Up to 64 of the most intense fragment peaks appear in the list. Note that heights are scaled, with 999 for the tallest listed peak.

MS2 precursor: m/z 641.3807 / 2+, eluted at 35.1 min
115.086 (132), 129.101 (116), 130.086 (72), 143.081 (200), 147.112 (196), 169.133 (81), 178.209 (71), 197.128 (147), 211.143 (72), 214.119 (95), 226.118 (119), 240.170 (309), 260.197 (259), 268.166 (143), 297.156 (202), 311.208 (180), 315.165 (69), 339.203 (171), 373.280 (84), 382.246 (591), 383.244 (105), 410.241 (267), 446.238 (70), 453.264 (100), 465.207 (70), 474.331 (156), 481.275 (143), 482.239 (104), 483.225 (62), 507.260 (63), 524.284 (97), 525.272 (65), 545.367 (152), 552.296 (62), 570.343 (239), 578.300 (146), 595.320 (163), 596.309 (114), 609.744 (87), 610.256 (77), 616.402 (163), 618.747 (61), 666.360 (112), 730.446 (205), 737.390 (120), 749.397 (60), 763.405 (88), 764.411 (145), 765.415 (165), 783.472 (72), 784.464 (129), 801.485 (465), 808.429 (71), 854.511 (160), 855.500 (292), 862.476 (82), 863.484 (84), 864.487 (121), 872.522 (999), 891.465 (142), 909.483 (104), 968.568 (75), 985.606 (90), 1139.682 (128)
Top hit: AAAT(-h2o)IAANAATIIK
Chance of being right: 90%
Modified residues: dehydration on T4
Precursor error: +1.3 ppm
Intensity explained: 70%
Backbone bonds with an ion: 12 of 13
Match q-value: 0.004
Neutral mass: 1280.747 Da
Order not shown by the fragments: none
Peak annotations:
115.086 132 a(2)
129.101 116 y(1)-H2O
130.086 72 y(1)-NH3
143.081 200 b(2)
147.112 196 y(1)
169.133 81 T(-h2o)I-CO internal
178.209 71 ?
197.128 147 T(-h2o)I internal
211.143 72 ?
214.119 95 b(3)
226.118 119 AAT(-h2o) internal
240.170 309 ?
260.197 259 y(2)
268.166 143 AT(-h2o)I internal
297.156 202 b(4)
311.208 180 ?
315.165 69 ?
339.203 171 AAT(-h2o)I internal
373.280 84 y(3)
382.246 591 a(5)
383.244 105 ?
410.241 267 b(5)
446.238 70 ?
453.264 100 ?
465.207 70 ?
474.331 156 y(4)
481.275 143 b(6)
482.239 104 ?
483.225 62 ?
507.260 63 ?
524.284 97 ?
525.272 65 ?
545.367 152 y(5)
552.296 62 ?
570.343 239 y(12)++
578.300 146 ?
595.320 163 ?
596.309 114 ?
609.744 87 ?
610.256 77 ?
616.402 163 y(6)
618.747 61 ?
666.360 112 b(8)
730.446 205 y(7)
737.390 120 b(9)
749.397 60 ?
763.405 88 ?
764.411 145 ?
765.415 165 ?
783.472 72 y(8)-H2O
784.464 129 y(8)-NH3
801.485 465 y(8)
808.429 71 b(10)
854.511 160 y(9)-H2O
855.500 292 y(9)-NH3
862.476 82 ?
863.484 84 ?
864.487 121 ?
872.522 999 y(9)
891.465 142 b(11)-H2O
909.483 104 b(11)
968.568 75 y(10)-NH3
985.606 90 y(10)
1139.682 128 y(12)

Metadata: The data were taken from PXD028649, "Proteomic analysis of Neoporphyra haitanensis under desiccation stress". The sample material stems from Pyropia haitanensis. Conditions of this sample: material: thalli; treatment: desiccation to 5% relative water content. enzyme=trypsin. The fragmentation method was HCD, and the measurements were made on Orbitrap Fusion Lumos.